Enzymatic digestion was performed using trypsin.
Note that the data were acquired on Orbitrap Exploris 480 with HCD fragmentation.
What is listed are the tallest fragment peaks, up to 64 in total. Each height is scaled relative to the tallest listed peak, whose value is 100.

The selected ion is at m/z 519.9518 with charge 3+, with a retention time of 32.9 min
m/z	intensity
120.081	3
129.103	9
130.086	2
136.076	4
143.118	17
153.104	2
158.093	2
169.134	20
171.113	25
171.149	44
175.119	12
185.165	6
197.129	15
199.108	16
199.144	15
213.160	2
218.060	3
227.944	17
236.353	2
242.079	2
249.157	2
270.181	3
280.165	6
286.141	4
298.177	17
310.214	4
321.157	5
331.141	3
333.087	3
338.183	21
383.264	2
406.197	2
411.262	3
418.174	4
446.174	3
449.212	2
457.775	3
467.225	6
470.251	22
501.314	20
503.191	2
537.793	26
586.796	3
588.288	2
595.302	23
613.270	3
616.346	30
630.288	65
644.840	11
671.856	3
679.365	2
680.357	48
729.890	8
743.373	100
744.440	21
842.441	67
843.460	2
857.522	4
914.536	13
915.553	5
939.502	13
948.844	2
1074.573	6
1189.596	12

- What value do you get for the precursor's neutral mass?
  Mass (neutral) 1556.834 Da, computed as (m/z − 1.00728) × 3.

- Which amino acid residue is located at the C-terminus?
  The residue is arginine (R).

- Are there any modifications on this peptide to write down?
  Modified: yes (carbamidomethylation on C6 and deamidation on N10).

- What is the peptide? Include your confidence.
  VVAVDC[+57.0215]GIKN[+0.9840]NVIR
ID confidence: 98%
Not ruled out: -

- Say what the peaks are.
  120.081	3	?
129.103	9	?
130.086	2	?
136.076	4	?
143.118	17	?
153.104	2	?
158.093	2	y1-NH3
169.134	20	?
171.113	25	?
171.149	44	a2
175.119	12	y1
185.165	6	?
197.129	15	?
199.108	16	?
199.144	15	b2
213.160	2	?
218.060	3	?
227.944	17	?
236.353	2	?
242.079	2	?
249.157	2	?
270.181	3	b3
280.165	6	?
286.141	4	internal-AVD
298.177	17	?
310.214	4	?
321.157	5	?
331.141	3	internal-C[+57.0215]GI
333.087	3	internal-DC[+57.0215]G
338.183	21	?
383.264	2	?
406.197	2	?
411.262	3	?
418.174	4	?
446.174	3	internal-AVDC[+57.0215]
449.212	2	?
457.775	3	y8++
467.225	6	?
470.251	22	?
501.314	20	y4
503.191	2	?
537.793	26	y9++
586.796	3	y10-NH3++
588.288	2	?
595.302	23	y10++
613.270	3	?
616.346	30	y5
630.288	65	?
644.840	11	y11++
671.856	3	?
679.365	2	?
680.357	48	y12++
729.890	8	y13++
743.373	100	?
744.440	21	y6
842.441	67	?
843.460	2	?
857.522	4	y7
914.536	13	y8
915.553	5	?
939.502	13	?
948.844	2	?
1074.573	6	y9
1189.596	12	y10

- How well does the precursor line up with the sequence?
  Computed m/z 519.9521, giving -0.6 ppm error.